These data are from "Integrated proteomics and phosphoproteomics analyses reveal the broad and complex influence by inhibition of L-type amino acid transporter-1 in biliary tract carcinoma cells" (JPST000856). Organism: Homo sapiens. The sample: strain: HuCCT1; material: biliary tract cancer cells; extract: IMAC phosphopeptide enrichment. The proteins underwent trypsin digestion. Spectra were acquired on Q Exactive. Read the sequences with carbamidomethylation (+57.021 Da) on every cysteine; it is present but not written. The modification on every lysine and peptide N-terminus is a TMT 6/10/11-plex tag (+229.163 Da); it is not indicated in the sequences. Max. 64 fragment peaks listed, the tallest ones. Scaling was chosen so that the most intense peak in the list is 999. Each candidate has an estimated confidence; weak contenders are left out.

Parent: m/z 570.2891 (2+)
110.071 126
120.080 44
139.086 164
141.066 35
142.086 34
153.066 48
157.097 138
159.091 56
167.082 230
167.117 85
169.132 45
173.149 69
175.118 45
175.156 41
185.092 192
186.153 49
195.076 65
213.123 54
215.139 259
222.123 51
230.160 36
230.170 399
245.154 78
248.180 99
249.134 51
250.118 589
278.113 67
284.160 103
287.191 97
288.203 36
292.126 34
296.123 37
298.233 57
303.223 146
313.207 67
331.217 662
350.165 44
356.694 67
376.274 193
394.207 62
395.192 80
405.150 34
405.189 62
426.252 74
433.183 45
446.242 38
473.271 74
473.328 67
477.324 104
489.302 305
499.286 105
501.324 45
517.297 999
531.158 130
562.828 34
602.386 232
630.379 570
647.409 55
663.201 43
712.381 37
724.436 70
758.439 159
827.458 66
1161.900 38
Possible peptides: {"TWLQS[Phospho]PV": 0.95}
Chemical formula: C47[13C]4H80N10[15N]O16P
Precursor error: +0.9 ppm
Intensity explained: 49%
Backbone bonds with an ion: 5 of 6
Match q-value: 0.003
From protein: Rhotekin (RTKN, Q9BST9)
Precursor neutral mass: 1138.564 Da
Residues the ladder does not order: P6-V7
Labelled peaks:
110.071 126 n/a
120.080 44 n/a
139.086 164 n/a
141.066 35 n/a
142.086 34 n/a
153.066 48 n/a
157.097 138 n/a
159.091 56 imm W
167.082 230 n/a
167.117 85 n/a
169.132 45 n/a
173.149 69 n/a
175.118 45 n/a
175.156 41 n/a
185.092 192 n/a
186.153 49 n/a
195.076 65 n/a
213.123 54 n/a
215.139 259 y2
222.123 51 n/a
230.160 36 n/a
230.170 399 intact tag
245.154 78 n/a
248.180 99 n/a
249.134 51 n/a
250.118 589 n/a
278.113 67 n/a
284.160 103 y3-H3PO4
287.191 97 n/a
288.203 36 n/a
292.126 34 n/a
296.123 37 n/a
298.233 57 n/a
303.223 146 a1
313.207 67 n/a
331.217 662 b1
350.165 44 n/a
356.694 67 n/a
376.274 193 n/a
394.207 62 n/a
395.192 80 n/a
405.150 34 n/a
405.189 62 n/a
426.252 74 n/a
433.183 45 n/a
446.242 38 n/a
473.271 74 n/a
473.328 67 n/a
477.324 104 n/a
489.302 305 a2
499.286 105 b2-H2O
501.324 45 n/a
517.297 999 b2
531.158 130 n/a
562.828 34 n/a
602.386 232 a3
630.379 570 b3
647.409 55 n/a
663.201 43 n/a
712.381 37 n/a
724.436 70 n/a
758.439 159 b4
827.458 66 b5-H3PO4
1161.900 38 n/a